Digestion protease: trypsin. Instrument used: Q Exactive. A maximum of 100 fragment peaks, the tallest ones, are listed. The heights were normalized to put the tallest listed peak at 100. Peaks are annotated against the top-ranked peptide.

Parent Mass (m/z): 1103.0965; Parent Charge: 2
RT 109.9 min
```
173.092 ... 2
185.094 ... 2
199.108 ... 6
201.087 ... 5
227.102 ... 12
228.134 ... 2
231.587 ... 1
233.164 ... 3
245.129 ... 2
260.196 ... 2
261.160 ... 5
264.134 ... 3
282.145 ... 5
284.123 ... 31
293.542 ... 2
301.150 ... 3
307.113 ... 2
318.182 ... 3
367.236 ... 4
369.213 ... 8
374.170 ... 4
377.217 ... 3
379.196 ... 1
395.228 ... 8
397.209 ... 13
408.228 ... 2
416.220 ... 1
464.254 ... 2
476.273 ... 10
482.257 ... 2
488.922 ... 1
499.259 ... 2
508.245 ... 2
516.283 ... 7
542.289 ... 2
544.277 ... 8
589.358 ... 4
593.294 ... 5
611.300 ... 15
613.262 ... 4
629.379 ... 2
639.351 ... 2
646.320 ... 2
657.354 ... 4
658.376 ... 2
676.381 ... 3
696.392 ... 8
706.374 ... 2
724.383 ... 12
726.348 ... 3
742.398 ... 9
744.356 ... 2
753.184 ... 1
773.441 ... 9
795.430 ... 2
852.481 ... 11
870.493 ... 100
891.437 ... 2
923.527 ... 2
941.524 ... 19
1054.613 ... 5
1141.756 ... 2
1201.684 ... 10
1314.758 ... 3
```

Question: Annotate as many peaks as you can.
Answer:
a2+	173.092
int(PS)	185.094
int(PE-CO)	199.108
b2+	201.087
int(PE)	227.102
int(LF-CO)	233.164
int(FP)	245.129
y2+	260.196
int(LF)	261.160
int(PPS-H2O)	264.134
int(PPS)	282.145
int(PEG)	284.123
int(GLF)	318.182
int(FPE)	374.170
int(PPSL)	395.228
int(PEGL)	397.209
int(FIF)	408.228
y4+	476.273
int(PPSLS)	482.257
int(PEGLF)	544.277
y5+	589.358
int(PPSLSE)	611.300
b6-H2O+	613.262
y6-H2O+	658.376
y6+	676.381
b7-H2O+	726.348
b7+	744.356
y7+	773.441
y8-H2O+	852.481
y8+	870.493
b8+	891.437
y9-H2O+	923.527
y9+	941.524
y10+	1054.613
y11+	1201.684
y12+	1314.758

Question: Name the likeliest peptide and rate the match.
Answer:
1. EAFPEGLFIFLAPPSLSELK (0.99)

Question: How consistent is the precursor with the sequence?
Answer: The calculated m/z comes out at 1103.0957, for an error of +0.7 ppm.

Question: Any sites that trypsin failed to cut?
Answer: None.

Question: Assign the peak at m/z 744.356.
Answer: m/z 744.356 is identified as b7+, representing the first 7 residues (EAFPEGL), charge 1+.

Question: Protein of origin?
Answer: Guanylate kinase (gmk, A0A0B6ANN0), residues 113 to 132.